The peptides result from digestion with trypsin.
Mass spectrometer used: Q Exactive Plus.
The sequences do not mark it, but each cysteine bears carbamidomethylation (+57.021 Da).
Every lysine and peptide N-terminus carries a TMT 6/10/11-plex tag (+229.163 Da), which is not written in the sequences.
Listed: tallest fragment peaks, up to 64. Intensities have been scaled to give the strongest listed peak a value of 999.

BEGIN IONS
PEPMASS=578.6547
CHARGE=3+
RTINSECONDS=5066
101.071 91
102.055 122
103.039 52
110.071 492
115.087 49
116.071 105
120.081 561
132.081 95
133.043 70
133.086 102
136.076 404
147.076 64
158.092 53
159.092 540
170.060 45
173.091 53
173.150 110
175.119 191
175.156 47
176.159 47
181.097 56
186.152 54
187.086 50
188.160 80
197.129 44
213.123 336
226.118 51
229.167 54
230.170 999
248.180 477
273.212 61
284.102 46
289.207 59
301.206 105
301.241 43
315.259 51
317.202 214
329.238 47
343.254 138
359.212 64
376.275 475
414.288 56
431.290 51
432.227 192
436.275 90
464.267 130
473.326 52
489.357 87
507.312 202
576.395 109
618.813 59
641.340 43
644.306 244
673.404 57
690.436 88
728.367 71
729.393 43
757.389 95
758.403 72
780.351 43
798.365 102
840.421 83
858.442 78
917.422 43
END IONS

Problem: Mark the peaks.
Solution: 376.275 y1; 489.357 y2; 576.395 y3; 690.436 y4; 317.202 b1; 432.227 b2; 644.306 b4; 757.389 b5; 858.442 b6; 673.404 y4-NH3; 840.421 b6-H2O; 289.207 a1; 729.393 a5; 159.092 Imm-W; 230.170 intact tag

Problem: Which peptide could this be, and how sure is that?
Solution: SDPDLTWNSLK
Confidence: 99%

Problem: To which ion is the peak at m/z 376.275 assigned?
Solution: For m/z 376.275, the assignment is y1: the last residue (K), charge 1+.

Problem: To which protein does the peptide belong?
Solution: Serotransferrin (TF, P27425), residues 459 to 469; number of other genes with the same peptide: 1.

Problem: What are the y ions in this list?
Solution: y1, y2, y3 and y4.

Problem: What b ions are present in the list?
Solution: b1, b2, b4, b5 and b6.